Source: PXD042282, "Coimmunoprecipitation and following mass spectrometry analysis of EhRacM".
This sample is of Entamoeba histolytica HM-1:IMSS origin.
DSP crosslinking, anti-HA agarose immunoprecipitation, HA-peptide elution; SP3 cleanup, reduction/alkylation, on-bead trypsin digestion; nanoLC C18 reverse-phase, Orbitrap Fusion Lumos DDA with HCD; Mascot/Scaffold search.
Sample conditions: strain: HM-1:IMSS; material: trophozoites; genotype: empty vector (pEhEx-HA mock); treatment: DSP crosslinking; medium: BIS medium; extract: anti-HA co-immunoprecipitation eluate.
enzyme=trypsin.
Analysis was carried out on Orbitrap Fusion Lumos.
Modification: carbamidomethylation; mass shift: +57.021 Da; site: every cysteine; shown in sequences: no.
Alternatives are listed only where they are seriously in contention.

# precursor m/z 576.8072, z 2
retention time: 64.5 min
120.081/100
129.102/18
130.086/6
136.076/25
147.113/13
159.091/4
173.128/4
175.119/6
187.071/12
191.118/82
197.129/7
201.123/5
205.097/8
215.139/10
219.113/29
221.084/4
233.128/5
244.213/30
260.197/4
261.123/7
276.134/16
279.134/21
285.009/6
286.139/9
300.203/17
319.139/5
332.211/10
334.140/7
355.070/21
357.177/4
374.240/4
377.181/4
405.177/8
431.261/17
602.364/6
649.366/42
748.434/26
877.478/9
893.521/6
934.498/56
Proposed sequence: AFGEVAFGNLK (0.99)
Calculated monoisotopic mass: 1151.5975 Da
Precursor mass error: +2.0 ppm
Matched intensity: 71%
Cleavages seen: 8 of 10
Protein: phospholipase A2 (EHI_200740, C4M3X9)
Position in protein: 422-432
Residues whose order the peaks leave open: A1-F2, A6-F7
Assignments: {"y1": 147.113, "y2": 260.197, "y3": 374.240, "y4": 431.261, "y6": 649.366, "y7": 748.434, "y8": 877.478, "y9": 934.498, "b2": 219.113, "b3": 276.134, "b4": 405.177, "y1-H2O": 129.102, "y1-NH3": 130.086, "a2": 191.118, "a4": 377.181, "internal GE": 187.071, "internal FG": 205.097, "internal GEV": 286.139, "internal FGN": 319.139, "internal FGE": 334.140, "internal GEVA": 357.177, "immonium F": 120.081}